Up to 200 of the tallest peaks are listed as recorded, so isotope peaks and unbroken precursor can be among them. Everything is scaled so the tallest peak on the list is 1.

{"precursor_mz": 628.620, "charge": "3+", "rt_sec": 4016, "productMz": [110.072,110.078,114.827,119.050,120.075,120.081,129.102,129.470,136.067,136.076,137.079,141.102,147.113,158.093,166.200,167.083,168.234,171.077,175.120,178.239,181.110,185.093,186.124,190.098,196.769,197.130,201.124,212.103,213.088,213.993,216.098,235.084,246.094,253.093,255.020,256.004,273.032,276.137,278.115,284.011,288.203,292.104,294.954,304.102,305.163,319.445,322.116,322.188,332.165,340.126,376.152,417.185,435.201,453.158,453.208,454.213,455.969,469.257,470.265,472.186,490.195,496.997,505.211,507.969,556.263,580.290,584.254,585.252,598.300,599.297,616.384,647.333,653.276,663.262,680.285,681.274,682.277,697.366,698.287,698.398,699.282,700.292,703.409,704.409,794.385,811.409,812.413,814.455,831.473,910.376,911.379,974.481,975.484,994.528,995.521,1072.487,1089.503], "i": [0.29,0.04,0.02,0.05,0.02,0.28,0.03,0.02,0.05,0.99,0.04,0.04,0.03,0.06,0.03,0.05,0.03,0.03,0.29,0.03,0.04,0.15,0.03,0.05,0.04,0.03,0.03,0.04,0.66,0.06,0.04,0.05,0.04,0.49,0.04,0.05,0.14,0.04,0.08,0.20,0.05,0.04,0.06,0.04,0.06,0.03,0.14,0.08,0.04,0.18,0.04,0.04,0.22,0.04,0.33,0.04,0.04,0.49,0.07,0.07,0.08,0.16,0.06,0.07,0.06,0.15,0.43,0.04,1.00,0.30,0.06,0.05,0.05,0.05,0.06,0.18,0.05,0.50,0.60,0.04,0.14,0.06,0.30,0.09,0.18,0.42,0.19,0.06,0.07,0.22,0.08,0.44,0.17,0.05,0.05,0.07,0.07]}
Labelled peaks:
| m/z | ion |
|---|---|
| 175.120 | y1 |
| 322.188 | y2 |
| 469.257 | y3 |
| 598.300 | y4 |
| 697.366 | y5 |
| 811.409 | y6 |
| 974.481 | y7 |
| 1089.503 | y8 |
| 253.093 | b2 |
| 340.126 | b3 |
| 453.208 | b4 |
| 584.254 | b5 |
| 698.287 | b6 |
| 910.376 | b8 |
| 158.093 | y1-NH3 |
| 305.163 | y2-NH3 |
| 580.290 | y4-H2O |
| 794.385 | y6-NH3 |
| 1072.487 | y8-NH3 |
| 235.084 | b2-H2O |
| 322.116 | b3-H2O |
| 435.201 | b4-H2O |
| 680.285 | b6-H2O |
| 681.274 | b6-NH3 |
| 185.093 | int. PD-CO |
| 201.124 | int. SI |
| 212.103 | int. NP |
| 213.088 | int. PD |
| 278.115 | int. YN |
| 332.165 | int. SIM |
| 376.152 | int. PDY |
| 490.195 | int. NPDY |
| 110.072 | imm. H |
| 120.081 | imm. F |
| 136.076 | imm. Y |
| 137.079 | imm. Y M+1 |
| 454.213 | b4 M+1 |
| 470.265 | y3 M+1 |
| 585.252 | b5 M+1 |
| 682.277 | b6-NH3 M+1 |
| 812.413 | y6 M+1 |
| 911.379 | b8 M+1 |
| 975.484 | y7 M+1 |
Proposed peptides:
* HDSIMNPDYNVEFFR, very strong, 99%
PTMs: none
Monoisotopic mass: 1882.8308 Da
Share of listed intensity explained: 75%
Measured neutral mass: 1882.838 Da
Order not fixed by the main ion series: H1-D2

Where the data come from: Taxon: Homo sapiens. Note that fragmentation was by HCD.